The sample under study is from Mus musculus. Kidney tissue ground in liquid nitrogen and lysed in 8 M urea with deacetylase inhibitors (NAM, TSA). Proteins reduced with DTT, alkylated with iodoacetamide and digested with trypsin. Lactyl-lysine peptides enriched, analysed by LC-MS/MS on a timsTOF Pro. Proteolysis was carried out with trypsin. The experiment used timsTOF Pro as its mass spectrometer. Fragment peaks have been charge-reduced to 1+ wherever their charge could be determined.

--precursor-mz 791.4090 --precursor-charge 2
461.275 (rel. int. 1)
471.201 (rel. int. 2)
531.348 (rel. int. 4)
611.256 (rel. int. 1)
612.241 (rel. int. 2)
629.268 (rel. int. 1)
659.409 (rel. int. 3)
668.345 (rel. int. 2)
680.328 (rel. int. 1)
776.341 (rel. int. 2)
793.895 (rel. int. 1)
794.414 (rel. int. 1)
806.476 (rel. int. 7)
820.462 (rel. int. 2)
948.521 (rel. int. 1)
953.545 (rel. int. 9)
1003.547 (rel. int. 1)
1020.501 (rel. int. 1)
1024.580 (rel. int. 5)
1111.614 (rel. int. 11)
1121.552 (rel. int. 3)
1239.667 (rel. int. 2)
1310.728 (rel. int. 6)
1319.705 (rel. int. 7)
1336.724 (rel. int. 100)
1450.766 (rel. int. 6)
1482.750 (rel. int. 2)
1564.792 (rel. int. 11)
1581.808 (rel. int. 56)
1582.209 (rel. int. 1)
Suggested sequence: MNPQSAFFQGK(+86.04)LK
How sure: 90%
Precursor error: +0.9 ppm; Bonds covered: 9 of 12; Protein match: Sterol carrier protein 2 (Scp2, P32020); Residues: 512-524; Order taken from the database: G10-K13
What each peak is: [(471.201, "b4+"), (531.348, "y4+"), (611.256, "b6-H2O+"), (612.241, "b6-NH3+"), (629.268, "b6+"), (659.409, "y5+"), (776.341, "b7+"), (806.476, "y6+"), (953.545, "y7+"), (1024.580, "y8+"), (1111.614, "y9+"), (1239.667, "y10+"), (1319.705, "y11-NH3+"), (1336.724, "y11+"), (1450.766, "y12+"), (1581.808, "precursor+")]